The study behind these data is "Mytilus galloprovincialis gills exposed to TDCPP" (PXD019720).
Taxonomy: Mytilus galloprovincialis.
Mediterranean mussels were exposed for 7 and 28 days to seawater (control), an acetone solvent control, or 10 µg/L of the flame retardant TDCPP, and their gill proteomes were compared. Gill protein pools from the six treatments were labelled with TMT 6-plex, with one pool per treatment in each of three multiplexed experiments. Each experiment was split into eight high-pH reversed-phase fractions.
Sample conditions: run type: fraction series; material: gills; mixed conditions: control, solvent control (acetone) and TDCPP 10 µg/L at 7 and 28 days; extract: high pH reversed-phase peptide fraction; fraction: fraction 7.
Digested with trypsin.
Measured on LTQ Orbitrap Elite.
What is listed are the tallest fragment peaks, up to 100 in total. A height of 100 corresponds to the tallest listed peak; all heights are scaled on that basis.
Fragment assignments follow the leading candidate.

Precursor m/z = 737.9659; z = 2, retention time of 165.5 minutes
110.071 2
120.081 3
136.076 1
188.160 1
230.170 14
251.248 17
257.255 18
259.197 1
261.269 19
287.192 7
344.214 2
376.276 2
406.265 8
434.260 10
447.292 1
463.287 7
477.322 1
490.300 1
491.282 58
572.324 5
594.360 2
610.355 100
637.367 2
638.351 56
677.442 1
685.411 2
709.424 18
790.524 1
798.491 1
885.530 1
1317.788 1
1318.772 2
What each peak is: 376.276 y1 +K[TMT6plex], 477.322 y2 +T, 677.442 y4 +SL, 790.524 y5 +L, 344.214 b1 +[TMT6plex]-N, 572.324 b3 +LD, 685.411 b4 +L, 798.491 b5 +L, 885.530 b6 +S, 230.170 tag ion
Proposed peptides:
- [TMT6plex]-NLDLLSLTK[TMT6plex], probability 90%
Modified residues: a TMT 6/10/11-plex tag on the N-terminus and a TMT 6/10/11-plex tag on K9; Chemical formula: C61[13C]8H121N13[15N]2O19; Theoretical neutral mass: 1473.9172 Da; Precursor error: +0.0 ppm; Intensity explained: 8%; Bond coverage: 7 of 8; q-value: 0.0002; Protein: Very long-chain fatty acid transport protein (MGAL_10B004776, A0A8B6EA75); Protein's organism: Mytilus galloprovincialis; Neutral mass: 1473.917 Da